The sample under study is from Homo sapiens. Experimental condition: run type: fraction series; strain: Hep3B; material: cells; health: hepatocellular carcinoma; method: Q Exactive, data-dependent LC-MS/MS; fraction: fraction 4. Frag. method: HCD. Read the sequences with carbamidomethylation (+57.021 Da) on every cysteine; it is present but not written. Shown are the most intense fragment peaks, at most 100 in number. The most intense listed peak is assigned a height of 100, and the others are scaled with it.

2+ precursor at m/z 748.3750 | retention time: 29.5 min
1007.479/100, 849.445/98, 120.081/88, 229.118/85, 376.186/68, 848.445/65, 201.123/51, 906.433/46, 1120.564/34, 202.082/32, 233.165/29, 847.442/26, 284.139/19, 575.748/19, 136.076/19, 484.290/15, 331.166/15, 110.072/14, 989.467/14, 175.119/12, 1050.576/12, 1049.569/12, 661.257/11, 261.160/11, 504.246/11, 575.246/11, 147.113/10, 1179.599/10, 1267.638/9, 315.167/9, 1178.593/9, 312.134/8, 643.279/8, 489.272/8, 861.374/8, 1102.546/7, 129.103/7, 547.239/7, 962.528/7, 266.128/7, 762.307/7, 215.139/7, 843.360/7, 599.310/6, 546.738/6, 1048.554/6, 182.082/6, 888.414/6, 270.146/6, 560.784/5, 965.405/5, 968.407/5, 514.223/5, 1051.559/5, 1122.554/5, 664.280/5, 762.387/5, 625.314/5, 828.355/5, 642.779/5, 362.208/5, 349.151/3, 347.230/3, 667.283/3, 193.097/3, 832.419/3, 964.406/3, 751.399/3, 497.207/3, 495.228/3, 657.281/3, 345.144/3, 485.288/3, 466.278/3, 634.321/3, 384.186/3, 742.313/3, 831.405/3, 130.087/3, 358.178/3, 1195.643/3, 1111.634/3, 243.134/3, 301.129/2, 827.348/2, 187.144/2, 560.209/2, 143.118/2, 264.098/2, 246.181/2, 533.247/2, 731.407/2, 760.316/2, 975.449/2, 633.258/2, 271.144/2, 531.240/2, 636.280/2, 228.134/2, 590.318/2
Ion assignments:
m/z 1007.479: y9
m/z 120.081: imm F
m/z 229.118: b2
m/z 376.186: b3
m/z 201.123: a2
m/z 906.433: y8
m/z 1120.564: y10
m/z 233.165: internal LF-CO
m/z 136.076: imm Y
m/z 484.290: y4
m/z 110.072: imm H
m/z 989.467: y9-H2O
m/z 261.160: internal LF
m/z 504.246: y9^2
m/z 147.113: y1
m/z 1267.638: y11
m/z 489.272: b4
m/z 1102.546: y10-H2O
m/z 129.103: y1-H2O
m/z 215.139: internal IT
m/z 599.310: y5
m/z 888.414: y8-H2O
m/z 560.784: y10^2
m/z 762.387: y6
m/z 625.314: y11-H2O^2
m/z 362.208: internal FIT
m/z 347.230: y3
m/z 466.278: y4-H2O
m/z 634.321: y11^2
m/z 831.405: y7-H2O
m/z 130.087: y1-NH3
m/z 358.178: b3-H2O
m/z 187.144: internal IT-CO
m/z 246.181: y2
m/z 590.318: b5
Proposed peptide: DLFITGSYDHTVK
Conf.: high
Close rivals: none
Modifications: none | Chemical formula: C68H102N16O22 | Monoisotopic mass: 1494.7355 Da | Bond coverage: 10 of 12 | Protein: U3 small nucleolar RNA-associated protein 15 homolog (UTP15, Q8TED0) | Location: 178-190 | Protein's organism: Homo sapiens